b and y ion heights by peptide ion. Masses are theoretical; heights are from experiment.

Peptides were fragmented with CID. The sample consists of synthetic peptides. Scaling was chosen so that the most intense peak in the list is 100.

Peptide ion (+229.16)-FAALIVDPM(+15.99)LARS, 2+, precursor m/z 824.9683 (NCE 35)
377.24 3 b1+
448.28 4 b2+
519.31 6 b3+
632.40 12 b4+
690.36 67 y6+
745.48 14 b5+
772.45 4 b12++
805.39 2 y7+
844.55 7 b6+
904.46 3 y8+
959.58 100 b7+
1017.54 3 y9+
1130.62 2 y10+
1201.66 2 y11+
1272.70 2 y12+

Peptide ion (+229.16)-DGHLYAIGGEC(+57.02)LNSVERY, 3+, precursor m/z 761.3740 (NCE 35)
270.14 5 b3++
326.68 17 b4++
338.18 7 y2+
345.20 3 b1+
402.22 4 b2+
408.22 37 b5++
443.73 100 b6++
467.22 12 y3+
500.28 14 b7++
520.75 3 y8++
528.79 26 b8++
539.28 25 b3+
557.30 9 b9++
566.29 8 y4+
613.78 2 y10++
621.82 28 b10++
642.29 4 y11++
652.36 15 b4+
653.33 21 y5+
698.83 11 y12++
701.83 96 b11++
734.35 4 y13++
767.37 15 y6+
815.42 34 b5+
858.91 9 b14++
872.42 3 y15++
880.45 12 y7+
886.46 14 b6+
908.45 12 b15++
969.46 1 y17++
972.97 21 b16++
999.55 14 b7+
1040.48 18 y8+
1051.02 3 b17++
1056.57 4 b8+
1113.59 2 b9+
1169.53 6 y9+
1226.55 17 y10+
1242.63 3 b10+
1283.57 35 y11+
1396.65 6 y12+
1467.69 4 y13+

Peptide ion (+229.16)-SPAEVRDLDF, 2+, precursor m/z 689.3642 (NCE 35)
317.20 7 b1+
435.26 3 b6++
485.29 2 b3+
492.77 10 b7++
549.31 3 b8++
606.82 100 b9++
614.33 23 b4+
713.40 3 b5+
764.39 18 y6+
1061.53 10 y9+